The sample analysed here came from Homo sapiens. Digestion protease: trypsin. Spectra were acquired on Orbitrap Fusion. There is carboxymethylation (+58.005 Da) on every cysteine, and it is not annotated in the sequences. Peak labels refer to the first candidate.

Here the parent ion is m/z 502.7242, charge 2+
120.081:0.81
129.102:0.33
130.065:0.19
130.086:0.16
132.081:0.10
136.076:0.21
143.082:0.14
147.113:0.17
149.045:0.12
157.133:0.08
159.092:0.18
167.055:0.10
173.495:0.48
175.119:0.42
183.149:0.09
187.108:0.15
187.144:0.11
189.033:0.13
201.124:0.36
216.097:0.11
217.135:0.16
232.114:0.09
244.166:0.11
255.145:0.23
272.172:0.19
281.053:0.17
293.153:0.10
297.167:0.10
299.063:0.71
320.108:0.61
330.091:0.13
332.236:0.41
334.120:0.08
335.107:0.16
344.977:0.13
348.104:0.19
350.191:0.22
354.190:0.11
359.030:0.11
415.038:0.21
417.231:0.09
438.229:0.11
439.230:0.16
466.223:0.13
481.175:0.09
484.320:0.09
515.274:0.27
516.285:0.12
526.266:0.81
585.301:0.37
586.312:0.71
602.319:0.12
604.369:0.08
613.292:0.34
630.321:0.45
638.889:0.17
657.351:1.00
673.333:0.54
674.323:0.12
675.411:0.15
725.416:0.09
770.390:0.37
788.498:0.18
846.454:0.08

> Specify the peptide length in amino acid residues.
8 residues in total.

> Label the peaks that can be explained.
immonium W 159.09, y1 175.12, y2-17 255.15, y2 272.17, a2 320.11, b2-18 330.09, b2 348.10, y4 515.27, y5 586.31, y6 657.35

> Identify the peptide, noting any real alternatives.
CWAAGWPR
Probability: 99%

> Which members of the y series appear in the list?
y1, y2, y4, y5 and y6.